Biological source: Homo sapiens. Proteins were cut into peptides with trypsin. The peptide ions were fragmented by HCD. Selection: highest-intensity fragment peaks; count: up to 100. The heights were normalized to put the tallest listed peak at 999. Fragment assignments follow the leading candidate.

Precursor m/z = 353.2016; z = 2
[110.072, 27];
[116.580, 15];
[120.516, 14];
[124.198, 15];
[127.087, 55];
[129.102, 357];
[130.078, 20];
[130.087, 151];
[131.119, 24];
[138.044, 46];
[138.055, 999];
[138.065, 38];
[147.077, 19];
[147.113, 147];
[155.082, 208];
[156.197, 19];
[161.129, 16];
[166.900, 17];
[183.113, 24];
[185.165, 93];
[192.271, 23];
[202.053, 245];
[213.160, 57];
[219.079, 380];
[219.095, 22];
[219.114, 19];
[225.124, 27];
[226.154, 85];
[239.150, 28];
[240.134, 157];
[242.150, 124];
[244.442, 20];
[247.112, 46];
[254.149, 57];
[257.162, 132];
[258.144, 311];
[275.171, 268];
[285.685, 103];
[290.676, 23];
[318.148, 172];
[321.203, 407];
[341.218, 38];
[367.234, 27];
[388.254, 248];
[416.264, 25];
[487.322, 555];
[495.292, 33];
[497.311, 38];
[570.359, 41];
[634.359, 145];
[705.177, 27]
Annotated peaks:
  129.10 y_1-H2O
  130.09 y_1-NH3
  147.11 y_1
  155.08 b_2-CH4SO
  219.08 b_2
  254.15 b_3-CH4SO
  257.16 y_2-H2O
  258.14 y_2-NH3
  275.17 y_2
  318.15 b_3
  321.20 p-CH4SO 2+
  341.22 internal VLQ
  367.23 b_4-CH4SO
  388.25 y_3
  487.32 y_4
  495.29 b_5-CH4SO
  570.36 y_5-CH4SO
  634.36 y_5
Matches:
* AM[+15.9949]VLQK [confident]
Modified residues: oxidation on M2 | Calculated mass: 704.3891 Da | Precursor mass error: -0.6 ppm | Share of listed intensity explained: 59% | Backbone bonds with an ion: 5 of 5 | Order not fixed by the main ion series: none